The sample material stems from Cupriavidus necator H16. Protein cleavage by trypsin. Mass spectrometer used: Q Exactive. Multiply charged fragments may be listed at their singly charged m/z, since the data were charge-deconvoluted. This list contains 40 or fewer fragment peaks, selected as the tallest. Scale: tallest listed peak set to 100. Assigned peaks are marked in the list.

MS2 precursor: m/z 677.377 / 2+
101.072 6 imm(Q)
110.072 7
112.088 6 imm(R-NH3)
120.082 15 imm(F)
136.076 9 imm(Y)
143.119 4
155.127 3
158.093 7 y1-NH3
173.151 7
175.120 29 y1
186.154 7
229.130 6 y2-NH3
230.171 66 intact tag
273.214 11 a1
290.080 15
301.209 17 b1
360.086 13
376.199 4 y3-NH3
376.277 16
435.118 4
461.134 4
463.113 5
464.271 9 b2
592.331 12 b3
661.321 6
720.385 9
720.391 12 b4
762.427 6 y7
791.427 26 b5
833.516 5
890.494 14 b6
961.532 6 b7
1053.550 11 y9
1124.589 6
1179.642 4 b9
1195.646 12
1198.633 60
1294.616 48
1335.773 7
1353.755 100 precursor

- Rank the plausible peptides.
  [+229.1629]-AYQQAVAFAR [99%]

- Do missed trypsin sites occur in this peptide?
  It has none.

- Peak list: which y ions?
  y1, y7 and y9.

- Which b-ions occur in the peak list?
  b1, b2, b3, b4, b5, b6, b7 and b9.

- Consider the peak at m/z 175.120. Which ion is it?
  The ion observed at m/z 175.120 is y1. It represents the last residue (R), charge 1+.